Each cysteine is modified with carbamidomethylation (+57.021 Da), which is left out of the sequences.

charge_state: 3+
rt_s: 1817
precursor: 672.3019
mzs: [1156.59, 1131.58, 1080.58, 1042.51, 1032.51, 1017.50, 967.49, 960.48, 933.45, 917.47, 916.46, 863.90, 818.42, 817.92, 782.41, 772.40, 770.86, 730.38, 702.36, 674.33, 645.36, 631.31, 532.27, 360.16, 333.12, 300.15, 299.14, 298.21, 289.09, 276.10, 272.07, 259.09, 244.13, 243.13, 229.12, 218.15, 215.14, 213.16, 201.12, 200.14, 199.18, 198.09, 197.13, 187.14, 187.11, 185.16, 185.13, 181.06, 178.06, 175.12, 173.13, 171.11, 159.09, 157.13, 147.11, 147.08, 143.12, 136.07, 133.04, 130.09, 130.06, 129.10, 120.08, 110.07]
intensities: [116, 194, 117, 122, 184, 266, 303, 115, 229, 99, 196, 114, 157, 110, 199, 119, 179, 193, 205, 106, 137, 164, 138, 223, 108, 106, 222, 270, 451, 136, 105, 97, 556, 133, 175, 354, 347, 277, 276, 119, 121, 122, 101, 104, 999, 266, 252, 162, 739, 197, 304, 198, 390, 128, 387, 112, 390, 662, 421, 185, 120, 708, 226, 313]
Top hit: CQWSDEELGQHLNAEAK, firm
Modifications: only the fixed ones
Formula: C84H127N25O31S
Calculated mass: 2013.8851 Da
Mass error: -0.6 ppm
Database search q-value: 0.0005
Measured neutral mass: 2013.884 Da
Fragment ions:
  129.10 y1-H2O
  289.09 b2
  133.04 a1
  159.09 W immonium
  147.11 y1
  218.15 y2
  110.07 H immonium
  967.49 y9
  201.12 y2-NH3
  782.41 y7
  130.09 y1-NH3
  770.86 y14²⁺
  532.27 y5
  645.36 y6
  200.14 y2-H2O
  1080.58 y10
  863.90 y15²⁺
  300.15 internal ELG
  272.07 b2-NH3

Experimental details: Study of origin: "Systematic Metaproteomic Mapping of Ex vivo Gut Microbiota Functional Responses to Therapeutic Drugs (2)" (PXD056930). Recorded for this sample: organism: human gut metagenome; material: feces (ex vivo cultured gut microbiota). Protease used: trypsin. Spectra were recorded on Orbitrap Exploris 480 using HCD fragmentation.